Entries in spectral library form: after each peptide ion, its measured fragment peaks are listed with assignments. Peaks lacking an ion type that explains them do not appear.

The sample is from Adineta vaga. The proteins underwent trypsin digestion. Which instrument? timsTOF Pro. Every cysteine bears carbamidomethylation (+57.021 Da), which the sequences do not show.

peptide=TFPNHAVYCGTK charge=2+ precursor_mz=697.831
[221.1286, 2%] a2
[349.1635, 2%] PNH internal
[420.1995, 4%] PNHA internal
[465.2143, 3%] y4
[569.2845, 3%] a5
[597.2726, 2%] b5
[628.2742, 10%] y5
[640.3167, 3%] a6
[668.3147, 3%] b6
[682.3320, 3%] PNHAVY internal
[727.3423, 11%] y6
[767.3831, 3%] b7
[798.3806, 29%] y7
[935.4402, 17%] y8
[1049.4835, 12%] y9
[1128.5161, 3%] y10-H2O
[1129.5205, 19%] y10-NH3
[1146.5376, 100%] y10
[1293.6146, 12%] y11
Confidence: 0.99

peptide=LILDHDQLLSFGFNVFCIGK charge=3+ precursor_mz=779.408
[418.2123, 11%] b7^2
[474.7641, 23%] b8^2
[477.2516, 24%] y4
[574.8287, 10%] b10^2
[594.7939, 14%] y10^2
[624.3160, 100%] y5
[676.8638, 22%] b12^2
[723.3872, 51%] y6
[835.4280, 59%] b7
[837.4309, 69%] y7
[948.5157, 73%] b8
[984.4979, 33%] y8
[1041.5173, 94%] y9
[1061.6044, 43%] b9
[1130.6232, 26%] b10-H2O
[1131.6257, 33%] b10-NH3
[1148.6261, 18%] b10
[1188.5781, 13%] y10
[1275.6105, 31%] y11
[1499.7728, 16%] b13
[1712.8943, 34%] b15
Confidence: 0.99

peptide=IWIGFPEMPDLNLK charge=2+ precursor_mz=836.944
[272.1764, 14%] a2
[300.1714, 27%] b2
[470.2780, 13%] b4
[504.2619, 14%] WIGF internal
[589.3512, 15%] a5
[617.3459, 21%] b5
[699.4056, 26%] y6
[830.4432, 12%] y7
[1056.5391, 100%] y9
[1203.6051, 13%] y10
[1260.6290, 31%] y11
[1373.7151, 32%] y12
[1559.7855, 5%] y13
Confidence: 0.99

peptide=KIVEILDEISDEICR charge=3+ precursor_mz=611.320
[358.1617, 4%] LDE internal
[448.2386, 14%] y3
[470.2969, 3%] b4
[555.3886, 5%] a5
[559.2605, 6%] y4-H2O
[577.2756, 16%] y4
[583.3787, 21%] b5
[692.3048, 34%] y5
[696.4659, 14%] b6
[761.3251, 10%] y6-H2O
[779.3353, 100%] y6
[811.4926, 19%] b7
[892.4224, 18%] y7
[940.5380, 63%] b8
[1053.6238, 7%] b9
Confidence: 0.99